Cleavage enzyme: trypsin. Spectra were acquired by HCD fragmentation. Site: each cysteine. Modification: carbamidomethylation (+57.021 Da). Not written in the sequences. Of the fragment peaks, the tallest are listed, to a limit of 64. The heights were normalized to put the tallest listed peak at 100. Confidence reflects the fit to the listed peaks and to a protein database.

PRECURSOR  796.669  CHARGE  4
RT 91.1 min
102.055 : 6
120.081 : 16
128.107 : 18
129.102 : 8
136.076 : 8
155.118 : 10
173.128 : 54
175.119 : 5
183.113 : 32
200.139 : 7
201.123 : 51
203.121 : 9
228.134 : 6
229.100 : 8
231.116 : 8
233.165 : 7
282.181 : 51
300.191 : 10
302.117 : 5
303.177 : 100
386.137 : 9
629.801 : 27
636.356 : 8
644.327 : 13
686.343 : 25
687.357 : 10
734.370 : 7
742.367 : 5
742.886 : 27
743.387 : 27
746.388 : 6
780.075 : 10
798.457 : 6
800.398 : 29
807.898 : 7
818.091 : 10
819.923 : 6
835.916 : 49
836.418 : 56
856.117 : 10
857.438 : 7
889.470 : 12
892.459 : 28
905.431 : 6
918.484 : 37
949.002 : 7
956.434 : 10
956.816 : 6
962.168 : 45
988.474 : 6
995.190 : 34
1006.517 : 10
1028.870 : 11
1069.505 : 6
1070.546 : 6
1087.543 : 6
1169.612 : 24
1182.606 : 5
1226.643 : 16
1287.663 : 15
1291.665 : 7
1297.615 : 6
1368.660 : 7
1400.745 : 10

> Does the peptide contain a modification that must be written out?
No modifications to list.

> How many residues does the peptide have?
Residues: 28.

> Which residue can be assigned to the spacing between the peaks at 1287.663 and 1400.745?
A difference of 113.082 is observed; it matches leucine or isoleucine (L/I), residue mass 113.084.

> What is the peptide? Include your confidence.
1. VTVMSTINPTKDLLADLIGCQRLPEDQR, confident, 99%

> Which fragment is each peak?
102.055 = Imm-E, 173.128 = a2, 175.119 = y1, 183.113 = b2-H2O, 200.139 = int. IN-CO, 201.123 = b2, 203.121 = int. VM-CO, 228.134 = int. IN, 231.116 = int. VM, 282.181 = b3-H2O, 300.191 = b3, 303.177 = y2, 629.801 = y10²⁺, 644.327 = b12²⁺, 686.343 = y11²⁺, 734.370 = y12-NH3²⁺, 742.886 = y12²⁺, 743.387 = y12²⁺+i, 780.075 = y20³⁺, 800.398 = y13²⁺, 818.091 = y21³⁺, 835.916 = y14²⁺, 836.418 = y14²⁺+i, 889.470 = y23³⁺, 892.459 = y15²⁺, 918.484 = y24³⁺, 949.002 = y16²⁺, 962.168 = y25³⁺, 995.190 = y26³⁺, 1006.517 = y17²⁺, 1028.870 = y27³⁺, 1169.612 = y20²⁺, 1226.643 = y21²⁺, 1287.663 = b12, 1400.745 = b13

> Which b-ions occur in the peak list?
b2, b3, b12 and b13.

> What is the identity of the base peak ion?
Ion: y2. m/z: 303.177. Corresponds to the last 2 residues (QR), charge 1+.

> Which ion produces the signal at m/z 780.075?
m/z 780.075 is identified as y20³⁺, representing the last 20 residues (PTKDLLADLIGCQRLPEDQR), charge 3+.

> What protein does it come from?
Serine/threonine-protein kinase PRP4 homolog (PRP4K, Q13523), residues 943 to 970.